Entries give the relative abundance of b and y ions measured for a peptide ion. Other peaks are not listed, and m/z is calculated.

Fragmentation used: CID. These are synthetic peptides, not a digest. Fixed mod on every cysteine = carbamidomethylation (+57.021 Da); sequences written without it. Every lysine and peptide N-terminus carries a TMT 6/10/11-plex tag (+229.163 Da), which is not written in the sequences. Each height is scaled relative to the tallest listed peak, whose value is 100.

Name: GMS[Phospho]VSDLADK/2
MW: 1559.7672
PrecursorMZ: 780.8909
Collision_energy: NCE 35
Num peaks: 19
287.192 4 b(1)
376.276 100 y(1)
418.232 11 b(2)
491.303 12 y(2)
562.340 22 y(3)
572.278 2 y(8)^2+
585.231 10 b(3)
637.799 4 y(9)^2+
675.424 82 y(4)
684.299 5 b(4)
771.331 40 b(5)
790.451 12 y(5)
877.483 43 y(6)
886.358 41 b(6)
976.551 47 y(7)
999.442 9 b(7)
1070.479 8 b(8)
1143.550 5 y(8)
1185.506 45 b(9)

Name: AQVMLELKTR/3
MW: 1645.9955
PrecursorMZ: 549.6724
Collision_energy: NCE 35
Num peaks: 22
175.119 3 y(1)
276.167 1 y(2)
301.207 5 b(1)
373.758 28 y(4)^2+
429.266 7 b(2)
438.279 2 y(5)^2+
494.821 3 y(6)^2+
528.334 19 b(3)
560.341 3 y(7)^2+
609.876 3 y(8)^2+
633.424 2 y(3)
659.375 15 b(4)
673.905 6 y(9)^2+
686.425 20 b(8)^2+
736.949 14 b(9)^2+
746.509 100 y(4)
772.459 6 b(5)
875.551 3 y(5)
901.501 12 b(6)
988.635 2 y(6)
1014.586 1 b(7)
1119.676 2 y(7)

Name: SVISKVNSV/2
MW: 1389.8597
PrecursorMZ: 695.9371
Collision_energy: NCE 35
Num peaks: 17
317.202 20 b(1)
388.247 11 y(5)^2+
416.271 28 b(2)
487.326 36 b(5)^2+
488.305 22 y(7)^2+
529.355 26 b(3)
536.860 70 b(6)^2+
537.840 6 y(8)^2+
593.882 100 b(7)^2+
616.387 10 b(4)
637.398 81 b(8)^2+
775.488 11 y(5)
862.520 45 y(6)
973.645 3 b(5)
975.604 37 y(7)
1072.713 4 b(6)
1074.672 18 y(8)

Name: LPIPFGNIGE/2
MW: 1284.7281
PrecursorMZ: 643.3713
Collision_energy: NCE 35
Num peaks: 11
205.082 1 y(2)
318.166 2 y(3)
343.254 11 b(1)
489.230 2 y(5)
553.391 100 b(3)
733.352 90 y(7)
797.512 5 b(5)
854.534 2 b(6)
943.488 12 y(9)
968.577 11 b(7)
1081.661 5 b(8)

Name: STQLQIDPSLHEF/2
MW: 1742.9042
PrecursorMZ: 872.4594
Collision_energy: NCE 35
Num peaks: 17
432.188 9 y(3)
545.272 2 y(4)
546.308 6 b(3)
632.304 1 y(5)
659.393 7 b(4)
663.838 3 y(11)^2+
725.399 30 b(11)^2+
729.357 60 y(6)
787.451 10 b(5)
789.920 45 b(12)^2+
844.384 9 y(7)
900.535 12 b(6)
957.468 2 y(8)
1015.562 100 b(7)
1198.610 1 y(10)
1199.647 5 b(9)
1312.731 17 b(10)

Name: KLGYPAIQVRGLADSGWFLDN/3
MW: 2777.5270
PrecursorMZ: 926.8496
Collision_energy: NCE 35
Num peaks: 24
361.172 2 y(3)
460.802 7 b(4)^2+
508.240 5 y(4)
544.847 5 b(6)^2+
587.428 3 b(1)
601.389 7 b(7)^2+
665.418 7 b(8)^2+
714.953 5 b(9)^2+
757.534 48 b(3)
793.003 9 b(10)^2+
821.514 3 b(11)^2+
838.373 5 y(7)
878.056 12 b(12)^2+
913.574 3 b(13)^2+
971.088 64 b(14)^2+
1014.604 12 b(15)^2+
1024.437 2 y(9)
1043.115 33 b(16)^2+
1136.154 100 b(17)^2+
1137.521 19 y(10)
1201.771 3 b(7)
1209.689 78 b(18)^2+
1266.231 29 b(19)^2+
1323.744 9 b(20)^2+

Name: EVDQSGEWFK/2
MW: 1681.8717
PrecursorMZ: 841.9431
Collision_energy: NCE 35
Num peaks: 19
359.213 22 b(1)
376.276 21 y(1)
448.247 1 y(5)^2+
458.281 12 b(2)
523.344 21 y(2)
555.793 2 y(7)^2+
573.308 100 b(3)
701.367 14 b(4)
709.423 37 y(3)
788.399 11 b(5)
845.420 3 b(6)
895.488 18 y(5)
974.463 33 b(7)
982.520 20 y(6)
1110.578 50 y(7)
1160.542 14 b(8)
1225.605 19 y(8)
1307.611 14 b(9)
1324.673 13 y(9)

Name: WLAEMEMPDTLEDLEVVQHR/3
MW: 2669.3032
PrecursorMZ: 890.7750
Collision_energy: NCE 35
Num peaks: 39
270.156 1 y(4)^2+
312.178 5 y(2)
416.250 4 b(1)
440.236 15 y(3)
440.754 8 y(7)^2+
498.267 2 y(8)^2+
529.334 5 b(2)
539.305 26 y(4)
562.788 4 y(9)^2+
600.371 8 b(3)
619.330 2 y(10)^2+
638.373 23 y(5)
669.854 10 y(11)^2+
727.368 2 y(12)^2+
729.413 21 b(4)
767.416 33 y(6)
775.894 24 y(13)^2+
841.414 10 y(14)^2+
860.454 16 b(5)
880.500 17 y(7)
971.456 8 y(16)^2+
989.496 42 b(6)
995.527 25 y(8)
1035.977 3 y(17)^2+
1071.496 5 y(18)^2+
1120.537 100 b(7)
1124.569 28 y(9)
1128.038 3 y(19)^2+
1217.590 2 b(8)
1237.654 8 y(10)
1248.603 10 b(19)^2+
1332.617 12 b(9)
1338.701 3 y(11)
1433.664 7 b(10)
1453.728 3 y(12)
1546.748 6 b(11)
1550.781 11 y(13)
1675.791 2 b(12)
1790.818 4 b(13)

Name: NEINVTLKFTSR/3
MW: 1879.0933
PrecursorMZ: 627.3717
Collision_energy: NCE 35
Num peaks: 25
262.151 5 y(2)
344.213 18 b(1)
363.199 8 y(3)
434.266 5 y(5)^2+
473.256 62 b(2)
490.808 10 y(6)^2+
510.267 18 y(4)
541.332 18 y(7)^2+
586.340 36 b(3)
590.866 18 y(8)^2+
647.888 15 y(9)^2+
685.924 100 b(8)^2+
700.383 62 b(4)
704.430 90 y(10)^2+
759.458 56 b(9)^2+
768.951 49 y(11)^2+
799.451 23 b(5)
809.982 28 b(10)^2+
853.498 97 b(11)^2+
867.525 15 y(5)
900.499 10 b(6)
980.609 8 y(6)
1013.583 5 b(7)
1081.657 15 y(7)
1294.768 5 y(9)